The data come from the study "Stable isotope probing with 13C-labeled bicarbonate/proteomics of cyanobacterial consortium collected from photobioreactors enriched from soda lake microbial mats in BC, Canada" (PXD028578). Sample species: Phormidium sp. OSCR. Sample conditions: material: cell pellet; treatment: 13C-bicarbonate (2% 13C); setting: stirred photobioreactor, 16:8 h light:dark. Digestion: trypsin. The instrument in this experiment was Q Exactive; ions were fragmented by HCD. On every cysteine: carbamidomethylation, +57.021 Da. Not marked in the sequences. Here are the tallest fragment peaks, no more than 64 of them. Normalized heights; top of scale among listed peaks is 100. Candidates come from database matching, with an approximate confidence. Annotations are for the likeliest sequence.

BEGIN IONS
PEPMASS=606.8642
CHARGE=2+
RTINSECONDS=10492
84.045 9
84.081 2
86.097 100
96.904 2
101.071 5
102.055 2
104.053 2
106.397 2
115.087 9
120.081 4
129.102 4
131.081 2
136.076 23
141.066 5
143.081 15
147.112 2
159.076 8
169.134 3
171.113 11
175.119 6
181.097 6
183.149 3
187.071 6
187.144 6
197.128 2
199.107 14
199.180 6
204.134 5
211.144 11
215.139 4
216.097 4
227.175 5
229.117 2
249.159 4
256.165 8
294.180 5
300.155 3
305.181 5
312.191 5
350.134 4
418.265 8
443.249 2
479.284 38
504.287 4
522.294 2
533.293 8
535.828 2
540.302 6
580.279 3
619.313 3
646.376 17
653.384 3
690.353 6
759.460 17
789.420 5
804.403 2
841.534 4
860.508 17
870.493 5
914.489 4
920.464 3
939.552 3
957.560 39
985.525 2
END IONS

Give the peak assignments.
imm(K-NH3) (84.081), imm(L/I) (86.097), a2 (115.087), y1-H2O (129.102), TG-CO internal (131.081), TG-H2O internal (141.066), b2 (143.081), y1 (147.112), TG internal (159.076), PT-CO internal (171.113), PT-H2O internal (181.097), LP-CO internal (183.149), TI-CO internal (187.144), TI-H2O internal (197.128), PT internal (199.107), IL-CO internal (199.180), y2 (204.134), LP internal (211.144), TI internal (215.139), IL internal (227.175), LD internal (229.117), b3 (256.165), LPT-H2O internal (294.180), y3 (305.181), LPT internal (312.191), y4 (418.265), TILD internal (443.249), y9 2+ (479.284), y5 (533.293), y10 2+ (535.828), PTILD internal (540.302), y6 (646.376), PTILDL internal (653.384), y7 (759.460), y8 (860.508), y9-H2O (939.552), y9 (957.560)

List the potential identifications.
AALPTILDLTGK, probability 99%

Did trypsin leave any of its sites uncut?
None present.

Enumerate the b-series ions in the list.
b2 and b3.